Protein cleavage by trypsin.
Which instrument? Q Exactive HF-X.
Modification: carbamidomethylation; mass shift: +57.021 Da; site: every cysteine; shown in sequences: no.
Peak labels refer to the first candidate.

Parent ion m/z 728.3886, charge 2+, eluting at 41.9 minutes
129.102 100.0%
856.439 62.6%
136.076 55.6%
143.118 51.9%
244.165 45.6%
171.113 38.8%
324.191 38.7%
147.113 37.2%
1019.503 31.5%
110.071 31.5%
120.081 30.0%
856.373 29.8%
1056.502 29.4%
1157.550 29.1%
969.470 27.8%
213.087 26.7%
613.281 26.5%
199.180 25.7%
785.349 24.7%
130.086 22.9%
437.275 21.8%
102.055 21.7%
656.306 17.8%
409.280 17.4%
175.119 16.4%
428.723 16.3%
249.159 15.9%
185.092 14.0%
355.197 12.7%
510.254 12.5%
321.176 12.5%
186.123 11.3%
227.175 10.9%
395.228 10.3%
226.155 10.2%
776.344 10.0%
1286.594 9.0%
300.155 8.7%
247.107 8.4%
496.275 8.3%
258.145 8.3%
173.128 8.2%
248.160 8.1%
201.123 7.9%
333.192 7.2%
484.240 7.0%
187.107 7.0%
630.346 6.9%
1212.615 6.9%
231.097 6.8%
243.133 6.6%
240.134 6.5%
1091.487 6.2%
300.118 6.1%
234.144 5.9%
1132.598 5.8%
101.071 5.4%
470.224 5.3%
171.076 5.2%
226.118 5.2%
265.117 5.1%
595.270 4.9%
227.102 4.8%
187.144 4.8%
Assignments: 147.113 -> y(1), 244.165 -> y(2), 630.346 -> y(5), 856.439 -> y(7), 428.723 -> y(7) 2+, 1019.503 -> y(8), 510.254 -> y(8) 2+, 324.191 -> b(3), 437.275 -> b(4), 1212.615 -> b(10), 129.102 -> y(1)-H2O, 130.086 -> y(1)-NH3, 226.155 -> y(2)-H2O, 355.197 -> y(3)-H2O, 484.240 -> y(4)-H2O, 409.280 -> a(4), 613.281 -> internal PEKEE, 101.071 -> imm. Q, 102.055 -> imm. E, 136.076 -> imm. Y
Proposed sequence: (-17.03)-QVLLYPEKEEPK - secure
Mods: cyclisation to pyroglutamate on the N-terminus; Theoretical neutral mass: 1454.7657 Da; Matched intensity: 47%; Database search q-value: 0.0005; Neutral mass: 1454.763 Da; Stretches of unproven order: Q1-L3, P6-E7, K8-E10